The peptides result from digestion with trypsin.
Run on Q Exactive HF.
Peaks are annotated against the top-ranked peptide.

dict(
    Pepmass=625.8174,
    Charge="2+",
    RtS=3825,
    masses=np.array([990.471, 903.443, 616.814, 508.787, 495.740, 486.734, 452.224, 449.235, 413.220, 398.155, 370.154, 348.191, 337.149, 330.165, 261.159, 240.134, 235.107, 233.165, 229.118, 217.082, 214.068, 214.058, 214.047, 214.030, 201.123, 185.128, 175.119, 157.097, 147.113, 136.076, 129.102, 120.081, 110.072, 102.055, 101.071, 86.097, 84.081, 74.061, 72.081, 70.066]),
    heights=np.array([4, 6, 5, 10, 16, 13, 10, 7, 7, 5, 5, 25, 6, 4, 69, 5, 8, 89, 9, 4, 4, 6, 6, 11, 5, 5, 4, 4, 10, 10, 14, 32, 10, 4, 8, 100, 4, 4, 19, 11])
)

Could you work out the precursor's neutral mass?
(m/z − 1.00728) × 2 = 1249.620 Da.

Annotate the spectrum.
ion	m/z
L/I immonium	86.097
a(2)+	233.165
b(2)+	261.159
F immonium	120.081
b(3)+	348.191
y(9)++	495.740
y(1)-H2O+	129.102
y(9)-H2O++	486.734
P immonium	70.066
y(8)++	452.224
y(1)+	147.113
int(FS)	235.107
y(4)+	449.235
b(8)+	903.443
precursor-H2O++	616.814
T immonium	74.061
K-NH3 immonium	84.081
b(9)+	990.471
E immonium	102.055

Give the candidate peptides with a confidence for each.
{"IFSPDEITSNK": 0.99}